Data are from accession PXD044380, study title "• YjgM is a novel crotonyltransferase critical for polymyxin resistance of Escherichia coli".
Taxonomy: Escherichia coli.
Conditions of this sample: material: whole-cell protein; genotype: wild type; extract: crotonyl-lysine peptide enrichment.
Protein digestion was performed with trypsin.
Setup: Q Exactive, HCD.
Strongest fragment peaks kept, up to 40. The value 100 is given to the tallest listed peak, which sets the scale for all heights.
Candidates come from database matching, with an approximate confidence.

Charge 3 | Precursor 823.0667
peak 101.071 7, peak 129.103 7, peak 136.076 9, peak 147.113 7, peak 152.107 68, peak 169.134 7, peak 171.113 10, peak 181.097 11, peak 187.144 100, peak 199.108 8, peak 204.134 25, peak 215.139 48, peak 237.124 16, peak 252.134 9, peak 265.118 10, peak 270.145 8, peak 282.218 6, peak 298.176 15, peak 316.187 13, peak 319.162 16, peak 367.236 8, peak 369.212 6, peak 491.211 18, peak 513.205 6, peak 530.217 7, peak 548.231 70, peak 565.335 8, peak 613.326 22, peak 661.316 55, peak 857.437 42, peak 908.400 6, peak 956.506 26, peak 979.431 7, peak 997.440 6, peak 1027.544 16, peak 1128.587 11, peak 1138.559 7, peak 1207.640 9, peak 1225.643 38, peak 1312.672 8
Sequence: TITYTDSSGAASSPTAVK[Crotonyl]LGGDDGK (99%)
Backbone bonds with an ion: 15 of 24
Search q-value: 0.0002
Annotated peaks: 129.10 -> y1-H2O; 136.08 -> imm Y; 147.11 -> y1; 171.11 -> AV internal; 181.10 -> PT-H2O internal; 187.14 -> a2; 199.11 -> PT internal; 204.13 -> y2; 215.14 -> b2; 237.12 -> TY-CO internal; 252.13 -> PTA-H2O internal; 265.12 -> TY internal; 270.15 -> PTA internal; 298.18 -> b3-H2O; 316.19 -> b3; 319.16 -> y3; 367.24 -> AVK[Crotonyl] internal; 369.21 -> PTAV internal; 491.21 -> y5; 530.22 -> y6-H2O; 548.23 -> y6; 565.34 -> PTAVK[Crotonyl] internal; 613.33 -> y12^2+; 661.32 -> y7; 857.44 -> y8; 908.40 -> b9-H2O; 956.51 -> y9; 979.43 -> b10-H2O; 997.44 -> b10; 1027.54 -> y10; 1128.59 -> y11; 1207.64 -> y12-H2O; 1225.64 -> y12; 1312.67 -> y13